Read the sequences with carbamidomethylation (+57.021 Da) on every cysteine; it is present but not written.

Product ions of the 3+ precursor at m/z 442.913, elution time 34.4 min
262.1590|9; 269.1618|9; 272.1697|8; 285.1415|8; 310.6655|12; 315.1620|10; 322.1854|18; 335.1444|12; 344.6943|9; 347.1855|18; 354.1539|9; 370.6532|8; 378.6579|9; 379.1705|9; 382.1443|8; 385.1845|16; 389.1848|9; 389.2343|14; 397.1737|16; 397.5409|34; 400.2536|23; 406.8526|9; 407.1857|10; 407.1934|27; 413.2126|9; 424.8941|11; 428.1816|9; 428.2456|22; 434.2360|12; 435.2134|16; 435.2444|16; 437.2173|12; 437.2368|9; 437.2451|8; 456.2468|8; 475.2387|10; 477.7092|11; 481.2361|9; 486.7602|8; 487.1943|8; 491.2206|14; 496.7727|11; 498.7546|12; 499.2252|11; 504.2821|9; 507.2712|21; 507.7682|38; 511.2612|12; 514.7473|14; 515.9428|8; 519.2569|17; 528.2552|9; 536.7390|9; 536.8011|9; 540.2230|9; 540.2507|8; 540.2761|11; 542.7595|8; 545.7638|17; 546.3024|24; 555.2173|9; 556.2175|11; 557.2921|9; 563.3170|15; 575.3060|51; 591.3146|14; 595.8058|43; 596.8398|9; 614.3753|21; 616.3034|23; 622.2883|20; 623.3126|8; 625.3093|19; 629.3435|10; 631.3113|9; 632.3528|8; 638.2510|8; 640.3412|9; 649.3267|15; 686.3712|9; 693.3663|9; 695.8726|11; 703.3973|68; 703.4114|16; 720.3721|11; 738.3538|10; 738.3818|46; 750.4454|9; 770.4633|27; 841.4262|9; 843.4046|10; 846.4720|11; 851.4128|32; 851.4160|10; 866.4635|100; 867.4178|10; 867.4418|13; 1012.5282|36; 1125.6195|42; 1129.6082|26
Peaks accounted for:
mz,ion
434.2360,b7++
437.2368,prec-NH3+++
498.7546,y8-NH3++
507.2712,y8++
557.2921,y5-H2O
575.3060,y5
686.3712,y6-NH3
703.3973,y6
866.4635,y7
Rank 1: SIIFYKDAIEK (very strong)
Modified residues: none
Formula: C63H99N13O18
Monoisotopic mass: 1325.7231 Da
Explained intensity: 18%
Bond coverage: 5 of 10
Source protein: Peptide methionine sulfoxide reductase MsrA (msrA, A0A3M7LF26)
Species: Chryseobacterium nematophagum
Neutral mass: 1325.717 Da
Residues the ladder does not order: S1-I3, A8-K11

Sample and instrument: In terms of species, the sample is from Chryseobacterium nematophagum. The sample: material: culture supernatant (secreted proteins); time: overnight culture; extract: TCA precipitation. Proteins were digested with trypsin. MS instrument: timsTOF HT.